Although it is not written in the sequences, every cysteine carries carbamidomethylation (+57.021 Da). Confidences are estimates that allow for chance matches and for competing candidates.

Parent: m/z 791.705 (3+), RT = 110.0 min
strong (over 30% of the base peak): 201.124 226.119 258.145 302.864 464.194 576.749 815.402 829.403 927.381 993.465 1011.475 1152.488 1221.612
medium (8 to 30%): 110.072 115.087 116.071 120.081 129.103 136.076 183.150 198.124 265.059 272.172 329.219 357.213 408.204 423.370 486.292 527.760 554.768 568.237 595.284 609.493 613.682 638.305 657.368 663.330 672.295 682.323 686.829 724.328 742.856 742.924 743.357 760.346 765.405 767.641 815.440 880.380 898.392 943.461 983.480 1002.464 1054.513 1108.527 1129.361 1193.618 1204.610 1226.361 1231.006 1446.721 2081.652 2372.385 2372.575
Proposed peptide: LQTHDESSLPLPQPS[Phospho]PFM[Oxidation]PR
ID confidence: high, 90%
Mods: phosphorylation on S15 and oxidation on M18 | Elemental formula: C101H158N27O35PS | Monoisotopic mass: 2372.0872 Da | Intensity explained: 59% | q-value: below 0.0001 | Protein: Regulating synaptic membrane exocytosis protein 1 (RIMS1, Q86UR5) | Residues: 867-886
Assigned peaks:
110.07 → imm. H
120.08 → imm. F
198.12 → internal-PQ-CO
201.12 → internal-SL
226.12 → internal-PQ
265.06 → internal-PS[Phospho]
272.17 → y2
464.19 → y7++
527.76 → y9-H3PO4++
554.77 → b10++
568.24 → y9-NH3++
576.75 → y9++
595.28 → b5
663.33 → y5
724.33 → b6
829.40 → y7-H3PO4
880.38 → b8-H2O
898.39 → b8
927.38 → y7
983.48 → a9
993.47 → b9-H2O
1011.48 → b9
1054.51 → y9-H3PO4
1108.53 → b10
1152.49 → y9
1193.62 → a11
1221.61 → b11
1446.72 → b13

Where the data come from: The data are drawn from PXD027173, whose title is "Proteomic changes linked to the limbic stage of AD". Sample from Homo sapiens. Recorded for this sample: material: brain tissue, entorhinal cortex; clinical group: Alzheimer's disease (Braak stage III-IV); extract: Fe(III)-IMAC phosphopeptide enrichment. Proteins were digested with trypsin. Instrument: Q Exactive HF, HCD.